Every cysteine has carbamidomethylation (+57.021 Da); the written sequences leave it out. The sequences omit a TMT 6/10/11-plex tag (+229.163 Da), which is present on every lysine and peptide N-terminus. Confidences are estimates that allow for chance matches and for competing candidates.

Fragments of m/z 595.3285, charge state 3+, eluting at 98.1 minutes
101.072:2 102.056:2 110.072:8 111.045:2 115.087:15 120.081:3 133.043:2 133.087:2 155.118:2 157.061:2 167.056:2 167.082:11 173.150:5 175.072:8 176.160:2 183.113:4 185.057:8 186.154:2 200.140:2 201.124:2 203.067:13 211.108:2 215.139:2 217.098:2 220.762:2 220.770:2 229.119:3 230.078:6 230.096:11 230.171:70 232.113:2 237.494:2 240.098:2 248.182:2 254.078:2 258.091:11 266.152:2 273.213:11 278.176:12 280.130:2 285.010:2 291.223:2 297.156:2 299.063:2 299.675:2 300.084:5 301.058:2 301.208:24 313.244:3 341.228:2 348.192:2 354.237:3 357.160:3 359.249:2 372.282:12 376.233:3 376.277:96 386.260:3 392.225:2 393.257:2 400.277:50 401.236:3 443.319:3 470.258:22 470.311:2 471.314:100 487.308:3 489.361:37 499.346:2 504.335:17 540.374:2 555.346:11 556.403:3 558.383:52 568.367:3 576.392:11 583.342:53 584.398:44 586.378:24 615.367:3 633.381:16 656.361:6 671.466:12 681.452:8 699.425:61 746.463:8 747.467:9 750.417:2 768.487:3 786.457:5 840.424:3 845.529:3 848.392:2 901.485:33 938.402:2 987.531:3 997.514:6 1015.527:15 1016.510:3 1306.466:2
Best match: AVALDSDNIS[+79.9663]LK
Est. probability: 0.99
Alternative assignments: none in contention
Mods: phosphorylation on S10; Calculated mass: 1782.9534 Da; Precursor mass error: +5.7 ppm; Bonds covered: 11 of 11; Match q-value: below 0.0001; Precursor neutral mass: 1782.964 Da
Ion assignments: 175.072 [int. DS-CO] | 185.057 [int. DS-H2O] | 201.124 [int. LD-CO] | 203.067 [int. DS] | 229.119 [int. LD] | 230.078 [int. DN] | 230.171 [intact tag] | 273.213 [a1] | 301.208 [b1] | 359.249 [y1-NH3] | 372.282 [a2] | 376.277 [y1] | 393.257 [y5-H3PO4 2+] | 400.277 [b2] | 443.319 [a3] | 471.314 [b3] | 489.361 [y2] | 556.403 [a4] | 558.383 [y3-H3PO4] | 584.398 [b4] | 656.361 [y3] | 671.466 [y4-H3PO4] | 699.425 [b5] | 786.457 [b6] | 901.485 [b7] | 987.531 [a8] | 997.514 [b8-H2O] | 1015.527 [b8]

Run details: Sample species: Mus musculus. The sample: method: TMT labelled, phosphopeptide enrichment, LC-MS/MS. The protease here was trypsin. Fragmentation technique: HCD.